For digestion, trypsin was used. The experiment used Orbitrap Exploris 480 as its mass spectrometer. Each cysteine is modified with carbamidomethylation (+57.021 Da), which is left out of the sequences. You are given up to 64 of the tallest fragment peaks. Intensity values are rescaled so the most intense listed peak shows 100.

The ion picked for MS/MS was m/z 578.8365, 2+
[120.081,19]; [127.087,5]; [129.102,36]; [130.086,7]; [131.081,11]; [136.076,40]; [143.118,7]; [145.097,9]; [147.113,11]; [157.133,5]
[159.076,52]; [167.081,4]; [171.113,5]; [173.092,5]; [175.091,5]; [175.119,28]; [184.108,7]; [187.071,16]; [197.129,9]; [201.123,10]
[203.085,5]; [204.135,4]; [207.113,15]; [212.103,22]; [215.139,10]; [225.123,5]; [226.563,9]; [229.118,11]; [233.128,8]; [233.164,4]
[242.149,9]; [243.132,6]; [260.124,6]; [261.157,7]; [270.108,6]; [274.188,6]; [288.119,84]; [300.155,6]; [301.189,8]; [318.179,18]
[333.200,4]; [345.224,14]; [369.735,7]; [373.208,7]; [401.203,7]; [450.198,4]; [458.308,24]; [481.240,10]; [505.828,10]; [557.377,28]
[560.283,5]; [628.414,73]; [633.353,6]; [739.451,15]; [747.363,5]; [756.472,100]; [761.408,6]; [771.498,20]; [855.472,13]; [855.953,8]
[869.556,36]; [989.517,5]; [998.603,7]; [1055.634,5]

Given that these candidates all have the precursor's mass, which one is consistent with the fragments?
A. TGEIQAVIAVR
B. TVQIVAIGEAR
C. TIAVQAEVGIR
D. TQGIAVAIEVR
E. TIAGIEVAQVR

A, that is, TGEIQAVIAVR.

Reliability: 99%
Matched peaks: 175.119 -> y1; 274.188 -> y2; 345.224 -> y3; 458.308 -> y4; 557.377 -> y5; 628.414 -> y6; 756.472 -> y7; 869.556 -> y8; 998.603 -> y9; 159.076 -> b2; 288.119 -> b3; 401.203 -> b4; 739.451 -> y7-NH3; 270.108 -> b3-H2O; 131.081 -> a2; 260.124 -> a3; 373.208 -> a4; 143.118 -> int. AV-CO; 171.113 -> int. AV; 187.071 -> int. GE; 215.139 -> int. EI-CO; 225.123 -> int. EI-H2O; 242.149 -> int. IQ; 243.132 -> int. EI; 300.155 -> int. GEI